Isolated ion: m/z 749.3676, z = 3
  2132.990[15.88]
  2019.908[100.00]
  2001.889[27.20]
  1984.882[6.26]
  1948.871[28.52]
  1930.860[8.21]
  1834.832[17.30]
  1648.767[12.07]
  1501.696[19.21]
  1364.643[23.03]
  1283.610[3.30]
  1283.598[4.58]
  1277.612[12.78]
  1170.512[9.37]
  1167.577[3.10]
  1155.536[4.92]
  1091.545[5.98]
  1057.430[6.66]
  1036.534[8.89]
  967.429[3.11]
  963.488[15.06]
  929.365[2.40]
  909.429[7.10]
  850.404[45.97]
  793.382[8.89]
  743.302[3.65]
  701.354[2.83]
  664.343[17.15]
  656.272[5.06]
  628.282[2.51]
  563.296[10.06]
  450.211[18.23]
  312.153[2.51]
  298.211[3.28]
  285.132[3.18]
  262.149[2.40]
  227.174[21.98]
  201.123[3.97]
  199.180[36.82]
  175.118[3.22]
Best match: LLANGEFHSGEQLGETLGMSR (secure)
Molecular formula: C95H152N28O33S
Monoisotopic mass: 2245.0797 Da
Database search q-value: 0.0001
Taxon: Escherichia coli
Observed mass: 2245.081 Da
Cleavage: one end was not made by the enzyme
Residues whose order the peaks leave open: G5-E6, G10-E11, G18-M19
Ions assigned:
  2132.990[15.88] [y20]
  2019.908[100.00] [y19]
  2001.889[27.20] [y19-H2O]
  1984.882[6.26] [unknown]
  1948.871[28.52] [y18]
  1930.860[8.21] [y18-H2O]
  1834.832[17.30] [y17]
  1648.767[12.07] [y15]
  1501.696[19.21] [y14]
  1364.643[23.03] [y13]
  1283.610[3.30] [unknown]
  1283.598[4.58] [b12]
  1277.612[12.78] [y12]
  1170.512[9.37] [unknown]
  1167.577[3.10] [unknown]
  1155.536[4.92] [b11]
  1091.545[5.98] [y10]
  1057.430[6.66] [unknown]
  1036.534[8.89] [unknown]
  967.429[3.11] [unknown]
  963.488[15.06] [y9]
  929.365[2.40] [unknown]
  909.429[7.10] [unknown]
  850.404[45.97] [y8]
  793.382[8.89] [y7]
  743.302[3.65] [unknown]
  701.354[2.83] [unknown]
  664.343[17.15] [y6]
  656.272[5.06] [unknown]
  628.282[2.51] [unknown]
  563.296[10.06] [y5]
  450.211[18.23] [y4]
  312.153[2.51] [unknown]
  298.211[3.28] [b3]
  285.132[3.18] [int. FH]
  262.149[2.40] [y2]
  227.174[21.98] [b2]
  201.123[3.97] [unknown]
  199.180[36.82] [a2]
  175.118[3.22] [y1]

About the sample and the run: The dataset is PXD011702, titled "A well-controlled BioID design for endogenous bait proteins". The sample was prepared from Homo sapiens. The sample was digested using trypsin. Source instrument: Q Exactive. Multiply charged fragments may be listed at their singly charged m/z, since the data were charge-deconvoluted.